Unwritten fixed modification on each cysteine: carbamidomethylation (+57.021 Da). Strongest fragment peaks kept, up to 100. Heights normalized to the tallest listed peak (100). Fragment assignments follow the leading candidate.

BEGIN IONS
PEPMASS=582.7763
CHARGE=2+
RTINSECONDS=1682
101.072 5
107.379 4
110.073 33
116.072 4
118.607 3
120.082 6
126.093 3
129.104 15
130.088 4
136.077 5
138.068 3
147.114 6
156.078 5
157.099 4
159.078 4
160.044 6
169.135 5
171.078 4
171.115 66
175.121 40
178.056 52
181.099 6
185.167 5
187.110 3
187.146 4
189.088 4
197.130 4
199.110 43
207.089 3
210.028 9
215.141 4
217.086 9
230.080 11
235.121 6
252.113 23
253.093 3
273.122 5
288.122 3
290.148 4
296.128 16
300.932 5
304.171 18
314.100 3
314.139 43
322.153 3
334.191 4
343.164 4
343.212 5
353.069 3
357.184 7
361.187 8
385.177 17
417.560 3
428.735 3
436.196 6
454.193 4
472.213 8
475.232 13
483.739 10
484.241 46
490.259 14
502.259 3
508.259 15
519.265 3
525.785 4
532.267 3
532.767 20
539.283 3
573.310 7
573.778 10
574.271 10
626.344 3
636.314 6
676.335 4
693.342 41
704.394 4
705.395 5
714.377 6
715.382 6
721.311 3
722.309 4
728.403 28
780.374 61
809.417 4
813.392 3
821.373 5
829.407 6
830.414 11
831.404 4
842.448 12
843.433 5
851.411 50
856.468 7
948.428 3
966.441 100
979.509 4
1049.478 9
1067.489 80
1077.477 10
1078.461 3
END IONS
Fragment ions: 175.121 (y1); 290.148 (y2); 361.187 (y3); 508.259 (y4); 636.314 (y5); 693.342 (y6); 780.374 (y7); 851.411 (y8); 966.441 (y9); 1067.489 (y10); 199.110 (b2); 314.139 (b3); 385.177 (b4); 472.213 (b5); 273.122 (y2-NH3); 948.428 (y9-H2O); 1049.478 (y10-H2O); 181.099 (b2-H2O); 296.128 (b3-H2O); 171.115 (a2); 357.184 (a4); 159.078 (AS internal); 189.088 (TD-CO internal); 217.086 (TD internal); 288.122 (TDA internal); 101.072 (imm. Q); 120.082 (imm. F)
Call: PTDASGQFADR (99%)
PTMs: none
Monoisotopic mass: 1163.5207 Da
Bonds covered: 10 of 10
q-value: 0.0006
Precursor neutral mass: 1163.538 Da
Peptide ends: one end was not made by the enzyme
Residues whose order the peaks leave open: none

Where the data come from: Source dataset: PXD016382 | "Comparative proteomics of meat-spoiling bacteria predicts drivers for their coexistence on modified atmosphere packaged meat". Conditions of this sample: material: bacterial cells; medium: meat simulation medium; time: exponential growth phase. Proteins were proteolysed with trypsin. The measurements used Q Exactive HF-X as the mass spectrometer and HCD for fragmentation.